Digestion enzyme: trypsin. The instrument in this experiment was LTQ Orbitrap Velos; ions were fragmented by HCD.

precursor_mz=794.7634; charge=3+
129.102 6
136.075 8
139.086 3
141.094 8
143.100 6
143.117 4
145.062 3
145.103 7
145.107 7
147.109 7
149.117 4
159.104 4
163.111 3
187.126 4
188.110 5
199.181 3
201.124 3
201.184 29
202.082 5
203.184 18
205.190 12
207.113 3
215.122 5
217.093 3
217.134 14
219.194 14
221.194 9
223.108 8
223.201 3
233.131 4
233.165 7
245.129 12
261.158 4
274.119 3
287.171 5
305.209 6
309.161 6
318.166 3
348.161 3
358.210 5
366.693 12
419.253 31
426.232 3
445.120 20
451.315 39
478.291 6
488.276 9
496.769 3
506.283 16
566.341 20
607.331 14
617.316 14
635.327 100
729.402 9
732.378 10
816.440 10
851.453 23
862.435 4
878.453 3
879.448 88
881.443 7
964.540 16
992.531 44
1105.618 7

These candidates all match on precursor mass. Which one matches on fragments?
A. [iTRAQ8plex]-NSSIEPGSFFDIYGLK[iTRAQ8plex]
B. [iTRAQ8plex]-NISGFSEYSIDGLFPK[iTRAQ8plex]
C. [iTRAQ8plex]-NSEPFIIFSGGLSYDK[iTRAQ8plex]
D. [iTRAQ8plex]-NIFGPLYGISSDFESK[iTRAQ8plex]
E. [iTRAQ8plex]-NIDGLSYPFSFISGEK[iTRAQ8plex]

Select C ([iTRAQ8plex]-NSEPFIIFSGGLSYDK[iTRAQ8plex]).

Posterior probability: 99%
Explained peaks: 451.32 [y1], 566.34 [y2], 729.40 [y3], 816.44 [y4], 419.25 [b1], 506.28 [b2], 635.33 [b3], 732.38 [b4], 879.45 [b5], 992.53 [b6], 1105.62 [b7], 488.28 [b2-H2O], 617.32 [b3-H2O], 478.29 [a2], 607.33 [a3], 851.45 [a5], 964.54 [a6], 145.06 [internal SG], 201.12 [internal LS], 202.08 [internal SGG], 217.13 [internal PF-CO], 233.17 [internal FI-CO], 245.13 [internal PF], 261.16 [internal FI], 358.21 [internal PFI], 136.08 [imm(Y)], 305.21 [cleaved tag]